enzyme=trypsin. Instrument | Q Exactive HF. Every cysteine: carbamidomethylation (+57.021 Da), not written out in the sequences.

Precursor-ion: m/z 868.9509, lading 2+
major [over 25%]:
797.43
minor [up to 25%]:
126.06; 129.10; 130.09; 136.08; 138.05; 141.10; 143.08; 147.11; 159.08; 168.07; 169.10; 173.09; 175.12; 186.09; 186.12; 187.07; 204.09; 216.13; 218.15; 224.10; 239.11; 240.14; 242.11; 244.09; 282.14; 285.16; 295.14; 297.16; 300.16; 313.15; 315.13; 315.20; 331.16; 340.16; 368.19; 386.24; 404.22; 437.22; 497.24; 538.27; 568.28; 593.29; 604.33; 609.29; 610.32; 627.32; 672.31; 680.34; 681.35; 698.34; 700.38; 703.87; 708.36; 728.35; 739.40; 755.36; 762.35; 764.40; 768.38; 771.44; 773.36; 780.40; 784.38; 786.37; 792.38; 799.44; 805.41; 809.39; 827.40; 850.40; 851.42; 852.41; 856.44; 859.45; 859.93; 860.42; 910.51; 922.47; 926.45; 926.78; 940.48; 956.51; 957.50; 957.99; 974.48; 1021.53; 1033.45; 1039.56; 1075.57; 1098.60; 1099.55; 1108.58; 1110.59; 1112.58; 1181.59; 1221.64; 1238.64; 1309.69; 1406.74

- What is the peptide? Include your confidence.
  ATSAPAQAELPPAQQTR (confidence 0.99)

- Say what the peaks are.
  AP-CO internal at 141.10 | SA internal at 159.08 | AP internal at 169.10 | b2 at 173.09 | y1 at 175.12 | APA internal at 240.14 | b3-H2O at 242.11 | PAQ internal at 297.16 | b4-H2O at 313.15 | b4 at 331.16 | APAQ internal at 368.19 | y3 at 404.22 | PAQAE internal at 497.24 | b7-H2O at 609.29 | PAQAEL internal at 610.32 | b7 at 627.32 | b8-H2O at 680.34 | b8 at 698.34 | y6 at 700.38 | y13^2+ at 703.87 | y14^2+ at 739.40 | y7-NH3 at 780.40 | y7 at 797.43 | b9-H2O at 809.39 | b9 at 827.40 | precursor-H2O^2+ at 859.93 | y8 at 910.51 | b10-H2O at 922.47 | b10 at 940.48 | y9-H2O at 1021.53 | y9 at 1039.56 | y10 at 1110.59 | y11-NH3 at 1221.64 | y11 at 1238.64 | y12 at 1309.69 | y13 at 1406.74

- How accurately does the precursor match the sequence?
  The deviation from the calculated m/z of 868.9499 is +1.1 ppm.

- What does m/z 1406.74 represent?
  m/z 1406.74 is due to y13, that is, the last 13 residues (PAQAELPPAQQTR), charge 1+.

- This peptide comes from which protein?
  Proline dehydrogenase (A0A7M7QMS9), residues 32 to 48; it is shared, with other genes numbering 1.

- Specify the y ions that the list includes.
  y1, y3, y6, y7, y8, y9, y10, y11, y12, y13 and y14.